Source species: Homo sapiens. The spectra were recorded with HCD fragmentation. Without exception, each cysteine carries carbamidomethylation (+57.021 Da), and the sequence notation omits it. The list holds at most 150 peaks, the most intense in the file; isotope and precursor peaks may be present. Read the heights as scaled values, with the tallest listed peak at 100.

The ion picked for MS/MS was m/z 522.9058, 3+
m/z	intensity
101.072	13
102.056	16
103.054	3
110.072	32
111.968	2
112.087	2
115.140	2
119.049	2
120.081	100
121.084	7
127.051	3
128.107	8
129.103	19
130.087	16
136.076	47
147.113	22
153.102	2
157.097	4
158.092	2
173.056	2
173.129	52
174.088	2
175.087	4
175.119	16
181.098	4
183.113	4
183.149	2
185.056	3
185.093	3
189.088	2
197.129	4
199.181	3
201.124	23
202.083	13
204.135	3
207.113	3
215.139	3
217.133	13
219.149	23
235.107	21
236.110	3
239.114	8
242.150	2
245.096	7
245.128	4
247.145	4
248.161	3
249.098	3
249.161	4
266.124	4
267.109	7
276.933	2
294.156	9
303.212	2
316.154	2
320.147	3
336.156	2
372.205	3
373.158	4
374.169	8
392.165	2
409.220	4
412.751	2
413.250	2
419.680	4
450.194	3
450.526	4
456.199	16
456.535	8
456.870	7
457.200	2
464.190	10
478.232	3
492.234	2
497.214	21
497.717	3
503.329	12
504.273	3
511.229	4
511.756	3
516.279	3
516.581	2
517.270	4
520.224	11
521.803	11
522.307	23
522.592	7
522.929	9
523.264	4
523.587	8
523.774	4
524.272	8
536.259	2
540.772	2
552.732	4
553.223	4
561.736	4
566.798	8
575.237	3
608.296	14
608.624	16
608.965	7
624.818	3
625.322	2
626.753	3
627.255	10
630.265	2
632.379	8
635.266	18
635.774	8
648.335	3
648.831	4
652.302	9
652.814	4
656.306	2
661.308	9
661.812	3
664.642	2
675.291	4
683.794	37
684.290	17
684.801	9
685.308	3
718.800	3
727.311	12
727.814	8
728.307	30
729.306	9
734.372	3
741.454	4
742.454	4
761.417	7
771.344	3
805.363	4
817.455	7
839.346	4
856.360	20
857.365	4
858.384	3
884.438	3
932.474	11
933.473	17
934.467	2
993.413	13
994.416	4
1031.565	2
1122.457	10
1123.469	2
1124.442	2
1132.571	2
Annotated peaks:
101.072  immonium Q
102.056  immonium E
110.072  immonium H
112.087  immonium R-NH3
120.081  immonium F
121.084  immonium F iso1
136.076  immonium Y
157.097  int. SP-CO
158.092  y1-NH3
173.129  a2
175.119  y1
183.113  b2-H2O
185.093  int. SP
201.124  b2
217.133  int. PF-CO
239.114  int. EH-CO
245.128  int. PF
249.098  int. EH-H2O
266.124  int. HQ
267.109  int. EH
374.169  int. PFE
419.680  y6-H2O²⁺
456.199  y10³⁺
456.535  y10³⁺ iso1
456.870  y10³⁺ iso2
457.200  y10³⁺ iso3
464.190  y3
497.214  y7²⁺
497.717  y7²⁺ iso1
511.229  int. PFEH
552.732  y8-H2O²⁺
553.223  y8-NH3²⁺
561.736  y8²⁺
626.753  y9-NH3²⁺
627.255  y4
635.266  y9²⁺
635.774  y9²⁺ iso1
675.291  y10-NH3²⁺
683.794  y10²⁺
684.290  y10²⁺ iso1
718.800  y11-NH3²⁺
727.311  y11²⁺
727.814  y11²⁺ iso1
728.307  y5
729.306  y5 iso1
839.346  y6-NH3
856.360  y6
857.365  y6 iso1
993.413  y7
994.416  y7 iso1
1122.457  y8
1123.469  y8 iso1
Plausible peptides:
- ISPFEHQTYCQ(+0.98)R (0.99)
Mods: deamidation on Q11
Molecular formula: C68H99N19O22S
Mass error: +1.5 ppm
Matched intensity: 55%
Measured neutral mass: 1565.696 Da
Residues the ladder does not order: C10-Q11